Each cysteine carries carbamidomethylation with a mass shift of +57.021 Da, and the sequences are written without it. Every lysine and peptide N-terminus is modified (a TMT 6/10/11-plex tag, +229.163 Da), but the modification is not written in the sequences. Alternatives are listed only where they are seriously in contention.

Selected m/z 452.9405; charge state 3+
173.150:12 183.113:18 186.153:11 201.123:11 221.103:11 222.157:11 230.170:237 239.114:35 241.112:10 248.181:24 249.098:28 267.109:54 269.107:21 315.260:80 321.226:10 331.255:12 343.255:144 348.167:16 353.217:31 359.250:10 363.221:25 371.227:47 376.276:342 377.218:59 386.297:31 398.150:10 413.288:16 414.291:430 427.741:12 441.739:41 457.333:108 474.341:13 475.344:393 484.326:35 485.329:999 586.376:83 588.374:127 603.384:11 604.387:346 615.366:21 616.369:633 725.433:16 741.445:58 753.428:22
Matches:
1. IAAMHEVK - near certain, 99%
Calculated monoisotopic mass: 1355.8001 Da
Mass error: -0.3 ppm
Explained intensity: 94%
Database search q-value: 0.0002
From protein: Elongation factor G, mitochondrial (Gfm1, G3I518)
Observed mass: 1355.800 Da
Order taken from the database: none
Marked peaks:
- 376.276: y1
- 475.344: y2
- 604.387: y3
- 741.445: y4
- 371.227: y4++
- 343.255: b1
- 414.291: b2
- 485.329: b3
- 616.369: b4
- 753.428: b5
- 377.218: b5++
- 441.739: b6++
- 359.250: y1-NH3
- 586.376: y3-H2O
- 427.741: y5-H2O++
- 315.260: a1
- 386.297: a2
- 457.333: a3
- 588.374: a4
- 725.433: a5
- 239.114: internal HE-CO
- 241.112: internal MH-CO
- 249.098: internal HE-H2O
- 267.109: internal HE
- 269.107: internal MH
- 398.150: internal MHE
- 230.170: cleaved tag

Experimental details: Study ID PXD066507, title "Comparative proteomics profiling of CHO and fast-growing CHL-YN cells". The origin of the sample is Cricetulus griseus. RIPA lysis, DTT/iodoacetamide, SP3 cleanup, on-bead trypsin digestion, TMT10plex labelling, pooling, basic reversed-phase fractionation into 24 fractions; nanoLC C18 90 min gradient, Orbitrap Fusion Lumos, data-dependent top-15 HCD MS2. Conditions of this sample: tmt channels: CHO-K1-IgG cells, CHL-YN-IgG cells, lung tissue (triplicates); fraction: 12. Proteolytic enzyme: trypsin. MS instrument: Orbitrap Fusion Lumos | fragmentation: HCD.